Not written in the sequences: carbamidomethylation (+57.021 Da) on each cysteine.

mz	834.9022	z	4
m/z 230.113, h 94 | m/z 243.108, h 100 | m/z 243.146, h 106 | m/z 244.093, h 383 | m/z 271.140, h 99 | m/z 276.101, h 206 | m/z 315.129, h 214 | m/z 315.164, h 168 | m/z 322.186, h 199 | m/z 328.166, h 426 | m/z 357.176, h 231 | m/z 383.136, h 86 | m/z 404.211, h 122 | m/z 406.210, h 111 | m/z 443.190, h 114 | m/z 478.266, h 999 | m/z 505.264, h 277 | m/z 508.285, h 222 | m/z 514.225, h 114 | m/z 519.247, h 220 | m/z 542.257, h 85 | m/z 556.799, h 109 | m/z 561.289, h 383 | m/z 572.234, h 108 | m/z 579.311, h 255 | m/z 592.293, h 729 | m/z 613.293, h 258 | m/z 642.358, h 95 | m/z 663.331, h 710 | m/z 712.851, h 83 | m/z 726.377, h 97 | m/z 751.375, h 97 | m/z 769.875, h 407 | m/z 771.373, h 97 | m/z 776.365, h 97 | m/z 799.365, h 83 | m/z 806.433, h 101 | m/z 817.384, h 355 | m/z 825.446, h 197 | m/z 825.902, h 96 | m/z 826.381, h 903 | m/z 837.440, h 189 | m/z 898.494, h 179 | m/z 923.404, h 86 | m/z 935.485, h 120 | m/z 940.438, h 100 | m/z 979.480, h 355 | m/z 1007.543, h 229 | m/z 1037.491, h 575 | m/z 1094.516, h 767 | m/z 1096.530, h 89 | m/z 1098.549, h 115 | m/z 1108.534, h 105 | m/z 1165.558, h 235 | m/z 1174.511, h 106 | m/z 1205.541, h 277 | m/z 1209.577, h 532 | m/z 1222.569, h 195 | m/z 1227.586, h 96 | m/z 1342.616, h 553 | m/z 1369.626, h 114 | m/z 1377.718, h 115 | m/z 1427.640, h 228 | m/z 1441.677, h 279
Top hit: LVDGAAQAVYNKFPYTTQM[Oxidation]QGPNYASTAEGK (90%)
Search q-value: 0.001 | Peptide ends: one end was not made by the enzyme | Order not shown by the fragments: L1-A8, Y10-F13, P14-M19, N23-Y24, A28-K31
Identified fragments: y(11) at 1094.52 | y(6) at 592.29 | y(7) at 663.33 | y(10) at 1037.49 | DGA internal at 244.09 | y(12)-NH3 at 1205.54 | y(5) at 505.26 | y(10) 2+ at 519.25 | DGAA internal at 315.13 | b(9) at 825.45 | y(12) at 1222.57 | y(3)-H2O at 315.16 | y(4) at 404.21 | b(13) at 1377.72 | YNK internal at 406.21 | y(9) at 940.44 | AAQ internal at 271.14 | b(8) at 726.38 | y(9)-NH3 at 923.40

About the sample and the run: The sample material stems from Phormidium sp. OSCR. Cell pellets lysed in SDT buffer with bead beating and heating; FASP tryptic digestion; nanoLC on 50 cm PepMap C18 column, 260 min gradient, Q Exactive Plus Orbitrap; 13C/12C of peptides by Calis-p. Conditions of this sample: material: cell pellet; treatment: 13C-bicarbonate (2% 13C); setting: stirred photobioreactor, 16:8 h light:dark. The sample was digested using trypsin. The fragments were produced by HCD.